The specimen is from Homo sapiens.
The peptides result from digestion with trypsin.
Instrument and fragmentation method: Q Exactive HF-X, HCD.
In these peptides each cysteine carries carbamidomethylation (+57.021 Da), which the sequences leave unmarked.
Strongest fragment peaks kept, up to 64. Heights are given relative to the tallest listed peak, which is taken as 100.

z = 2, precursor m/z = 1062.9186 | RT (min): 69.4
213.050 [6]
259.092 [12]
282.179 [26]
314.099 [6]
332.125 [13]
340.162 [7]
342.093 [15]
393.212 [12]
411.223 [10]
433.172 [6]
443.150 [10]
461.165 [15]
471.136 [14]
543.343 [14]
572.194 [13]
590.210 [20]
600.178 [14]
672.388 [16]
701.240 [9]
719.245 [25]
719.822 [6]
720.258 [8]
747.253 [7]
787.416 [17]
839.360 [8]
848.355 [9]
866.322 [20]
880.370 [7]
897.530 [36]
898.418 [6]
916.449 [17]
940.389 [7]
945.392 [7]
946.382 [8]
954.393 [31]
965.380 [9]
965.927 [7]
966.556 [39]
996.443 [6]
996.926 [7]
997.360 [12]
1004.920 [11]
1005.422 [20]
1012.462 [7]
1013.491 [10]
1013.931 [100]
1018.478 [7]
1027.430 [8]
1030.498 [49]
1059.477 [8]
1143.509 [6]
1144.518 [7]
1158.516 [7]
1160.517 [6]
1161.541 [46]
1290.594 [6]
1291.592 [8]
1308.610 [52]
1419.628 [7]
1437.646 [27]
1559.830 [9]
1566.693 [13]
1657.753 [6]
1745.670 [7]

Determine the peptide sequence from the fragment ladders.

Precursor: m/z 1062.9186; charge: 2+; neutral mass: 2123.823 Da.

For the y series, read from the C-terminus and start from water plus a proton (19.018):
y 282.179: +263.161 = unidentified residues
y 411.223: +129.044 = E
y 543.343: +132.120 = K(+4.03)
y 672.388: +129.045 = E
y 787.416: +115.028 = D
y 916.449: +129.033 = E
y 1030.498: +114.049 = N
y 1161.541: +131.043 = M
y 1308.610: +147.069 = F
y 1437.646: +129.036 = E
y 1566.693: +129.047 = E
The gap from the last y ion to the whole peptide (MH+) is 558.14, which corresponds to unidentified residues

Reading, N- to C-terminus: <gap 558.14>EEFMNEDEK[+4.0251]E<gap 263.161> (unresolved stretches are given as masses).

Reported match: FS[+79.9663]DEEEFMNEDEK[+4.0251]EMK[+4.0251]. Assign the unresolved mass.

FS[+79.9663]DE accounts for the 558.14 gap (calc. 558.136).
MK[+4.0251] accounts for the 263.161 gap (calc. 263.161).
Peptide mass: 2123.819 Da (calculated).

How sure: confident
Annotation:
m/z 282.179: y2
m/z 411.223: y3
m/z 543.343: y4
m/z 672.388: y5
m/z 787.416: y6
m/z 916.449: y7
m/z 1030.498: y8
m/z 1161.541: y9
m/z 1308.610: y10
m/z 1437.646: y11
m/z 1566.693: y12
m/z 393.212: y3-H2O
m/z 1144.518: y9-NH3
m/z 1290.594: y10-H2O
m/z 1291.592: y10-NH3
m/z 1419.628: y11-H2O
m/z 839.360: y13-H2O++
m/z 940.389: y15-H3PO4++
m/z 332.125: b3-H3PO4
m/z 461.165: b4-H3PO4
m/z 590.210: b5-H3PO4
m/z 719.245: b6-H3PO4
m/z 866.322: b7-H3PO4
m/z 997.360: b8-H3PO4
m/z 1745.670: b14-H3PO4
m/z 1013.931: precursor-H3PO4++
m/z 259.092: EE internal